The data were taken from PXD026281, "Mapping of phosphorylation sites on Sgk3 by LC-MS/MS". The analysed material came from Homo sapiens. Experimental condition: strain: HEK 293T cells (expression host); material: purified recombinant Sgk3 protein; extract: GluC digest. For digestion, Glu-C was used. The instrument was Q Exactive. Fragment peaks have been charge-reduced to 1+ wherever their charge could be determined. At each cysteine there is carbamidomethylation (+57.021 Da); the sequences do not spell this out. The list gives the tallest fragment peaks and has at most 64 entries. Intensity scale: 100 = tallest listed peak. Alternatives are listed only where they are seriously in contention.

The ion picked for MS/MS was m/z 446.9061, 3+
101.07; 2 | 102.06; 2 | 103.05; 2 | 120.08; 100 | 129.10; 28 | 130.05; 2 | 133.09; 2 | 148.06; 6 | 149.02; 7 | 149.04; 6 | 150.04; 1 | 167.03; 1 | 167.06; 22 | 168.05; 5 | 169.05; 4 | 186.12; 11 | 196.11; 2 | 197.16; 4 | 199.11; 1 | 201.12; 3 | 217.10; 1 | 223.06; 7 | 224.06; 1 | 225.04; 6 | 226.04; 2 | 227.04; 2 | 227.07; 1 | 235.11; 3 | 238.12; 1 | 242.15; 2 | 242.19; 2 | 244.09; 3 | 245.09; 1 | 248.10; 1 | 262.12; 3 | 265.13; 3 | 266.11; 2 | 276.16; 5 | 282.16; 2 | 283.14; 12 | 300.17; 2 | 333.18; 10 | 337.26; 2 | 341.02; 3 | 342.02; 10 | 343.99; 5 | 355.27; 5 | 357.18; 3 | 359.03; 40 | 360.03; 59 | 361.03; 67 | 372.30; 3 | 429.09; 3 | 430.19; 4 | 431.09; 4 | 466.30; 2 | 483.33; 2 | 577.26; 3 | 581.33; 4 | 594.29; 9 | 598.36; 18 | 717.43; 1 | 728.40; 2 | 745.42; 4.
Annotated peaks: immonium Q at 101.07, immonium E at 102.06, immonium F at 120.08, y1-18 at 130.05, y1 at 148.06, b2 at 242.19, y2 at 276.16, int NGK at 300.17, y3 at 333.18, b3-18 at 337.26, b3 at 355.27, int LQD at 357.18, y4-17 at 430.19, b4-17 at 466.30, b4 at 483.33, y5-17 at 577.26, b5-17 at 581.33, y5 at 594.29, b5 at 598.36, a6 at 717.43, b6-17 at 728.40, b6 at 745.42
Ranked matches:
1. KLLQDFFNGKE: 0.99
Elemental formula: C62H95N15O18; Mass error: -1.1 ppm; Backbone bonds with an ion: 8 of 10; Neutral mass: 1337.696 Da; Cleavage: one end was not made by the enzyme